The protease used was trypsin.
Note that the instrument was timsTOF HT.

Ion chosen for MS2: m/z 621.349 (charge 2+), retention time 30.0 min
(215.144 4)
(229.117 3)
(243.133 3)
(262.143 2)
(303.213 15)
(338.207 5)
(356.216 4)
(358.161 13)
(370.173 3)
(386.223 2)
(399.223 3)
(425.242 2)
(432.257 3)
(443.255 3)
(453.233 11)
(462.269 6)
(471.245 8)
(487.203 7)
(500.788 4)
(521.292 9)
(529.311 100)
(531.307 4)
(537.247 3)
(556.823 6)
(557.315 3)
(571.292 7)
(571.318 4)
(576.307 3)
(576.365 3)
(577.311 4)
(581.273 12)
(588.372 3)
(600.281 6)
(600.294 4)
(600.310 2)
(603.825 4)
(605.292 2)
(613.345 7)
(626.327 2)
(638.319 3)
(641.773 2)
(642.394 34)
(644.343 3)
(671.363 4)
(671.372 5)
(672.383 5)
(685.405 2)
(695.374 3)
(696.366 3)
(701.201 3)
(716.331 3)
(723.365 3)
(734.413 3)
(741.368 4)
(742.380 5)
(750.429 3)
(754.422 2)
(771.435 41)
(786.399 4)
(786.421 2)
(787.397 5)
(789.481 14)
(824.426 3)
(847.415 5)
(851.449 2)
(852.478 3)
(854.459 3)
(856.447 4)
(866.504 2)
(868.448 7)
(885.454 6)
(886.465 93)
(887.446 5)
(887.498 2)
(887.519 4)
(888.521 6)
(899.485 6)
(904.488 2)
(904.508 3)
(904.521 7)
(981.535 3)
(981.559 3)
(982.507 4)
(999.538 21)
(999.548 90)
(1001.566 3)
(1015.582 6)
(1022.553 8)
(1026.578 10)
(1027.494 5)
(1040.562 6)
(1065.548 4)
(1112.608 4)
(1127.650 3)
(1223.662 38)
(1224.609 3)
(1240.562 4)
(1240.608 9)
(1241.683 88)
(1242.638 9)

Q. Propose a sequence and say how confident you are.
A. EIIDQ(+0.98)IPEKR
Assignment confidence: 0.99
Alternative assignments: none in contention

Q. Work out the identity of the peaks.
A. int ID 229.117, b(2) 243.133, y(2) 303.213, b(3)-H2O 338.207, b(3) 356.216, int IDQ(+0.98) 358.161, y(6)++ 386.223, y(3) 432.257, b(4)-H2O 453.233, b(4) 471.245, y(4) 529.311, y(9)++ 556.823, b(5) 600.281, y(5) 642.394, y(6) 771.435, y(7)-H2O 868.448, y(7) 886.465, y(8)-H2O 981.535, y(8)-NH3 982.507, y(8) 999.548

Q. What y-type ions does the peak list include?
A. y2, y3, y4, y5, y6, y7, y8 and y9.

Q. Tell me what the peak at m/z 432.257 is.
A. m/z 432.257 is y(3): the last 3 residues (EKR), charge 1+.

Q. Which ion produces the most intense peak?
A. m/z 529.311 = y(4); the last 4 residues (PEKR), charge 1+.